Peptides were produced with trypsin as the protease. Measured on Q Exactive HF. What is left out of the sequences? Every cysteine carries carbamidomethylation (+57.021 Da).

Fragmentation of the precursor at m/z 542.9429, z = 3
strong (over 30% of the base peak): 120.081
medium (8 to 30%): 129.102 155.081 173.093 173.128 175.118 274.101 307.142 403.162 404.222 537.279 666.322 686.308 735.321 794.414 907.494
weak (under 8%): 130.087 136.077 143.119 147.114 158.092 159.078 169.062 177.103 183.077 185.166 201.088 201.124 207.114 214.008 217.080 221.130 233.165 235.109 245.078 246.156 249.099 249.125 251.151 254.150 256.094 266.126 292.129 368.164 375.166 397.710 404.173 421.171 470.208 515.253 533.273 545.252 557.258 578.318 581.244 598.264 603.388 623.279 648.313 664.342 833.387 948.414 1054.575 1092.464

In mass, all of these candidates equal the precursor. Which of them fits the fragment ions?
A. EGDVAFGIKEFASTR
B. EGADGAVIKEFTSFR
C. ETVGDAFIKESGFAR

C, which is ETVGDAFIKESGFAR. b and y ions matched: 2 for A, 1 for B and 8 for C.

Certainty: 99%
Labelled peaks:
* 120.081 = imm(F)
* 794.414 = y7
* 666.322 = y6
* 173.128 = int. TV-CO
* 175.118 = y1
* 907.494 = y8
* 537.279 = y5
* 274.101 = int. ESG
* 256.094 = int. ESG-H2O
* 201.124 = int. TV
* 1054.575 = y9
* 158.092 = y1-NH3
* 246.156 = y2
* 397.710 = y7 2+
* 217.080 = int. ES
* 648.313 = y6-H2O
* 292.129 = int. SGF
Likely co-fragmented peptide: EGFSLDEIHQYCK/3 at m/z 542.58, with y1 147.114, y2 307.142, b4 421.171, y3 470.208, y4 598.264, y5 735.321